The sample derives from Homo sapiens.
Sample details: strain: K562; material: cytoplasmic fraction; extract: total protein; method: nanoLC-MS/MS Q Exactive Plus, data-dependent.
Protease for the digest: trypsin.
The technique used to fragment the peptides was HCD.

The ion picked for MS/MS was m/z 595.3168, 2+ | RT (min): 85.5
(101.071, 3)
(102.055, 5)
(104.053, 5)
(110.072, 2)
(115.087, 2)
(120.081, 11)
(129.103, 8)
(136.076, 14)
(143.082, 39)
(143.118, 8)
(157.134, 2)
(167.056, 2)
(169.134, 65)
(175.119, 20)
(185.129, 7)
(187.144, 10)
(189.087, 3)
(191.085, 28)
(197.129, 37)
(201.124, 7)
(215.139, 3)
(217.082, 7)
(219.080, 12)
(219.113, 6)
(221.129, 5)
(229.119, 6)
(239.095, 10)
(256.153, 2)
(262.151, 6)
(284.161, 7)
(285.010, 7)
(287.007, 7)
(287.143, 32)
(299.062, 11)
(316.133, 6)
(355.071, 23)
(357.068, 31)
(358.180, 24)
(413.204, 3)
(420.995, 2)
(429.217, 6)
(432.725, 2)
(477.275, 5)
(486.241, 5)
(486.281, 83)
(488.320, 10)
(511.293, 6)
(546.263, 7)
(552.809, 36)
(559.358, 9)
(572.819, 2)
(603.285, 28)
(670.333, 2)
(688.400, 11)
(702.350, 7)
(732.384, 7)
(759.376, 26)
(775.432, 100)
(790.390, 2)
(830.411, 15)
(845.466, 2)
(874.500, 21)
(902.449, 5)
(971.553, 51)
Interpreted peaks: y1 +R (175.119); y4 +SLI (488.320); y5 +A (559.358); y6 +E (688.400); y7 +S (775.432); y8 +V (874.500); y9 +P (971.553); y9++ (486.281); b2 +SM (219.080); b3 +P (316.133); y9-H2O++ (477.275); a2 (191.085); int(PVS) (284.161); int(PVSE) (413.204); immonium E (102.055); immonium M (104.053)
Best candidate: SMPVSEASLIR
Posterior probability: 0.99
Elemental formula: C50H88N14O17S
Theoretical neutral mass: 1188.6173 Da
Backbone bonds with an ion: 7 of 10
Taxon: Homo sapiens
Neutral mass: 1188.619 Da
Residues whose order the peaks leave open: S1-M2, S8-I10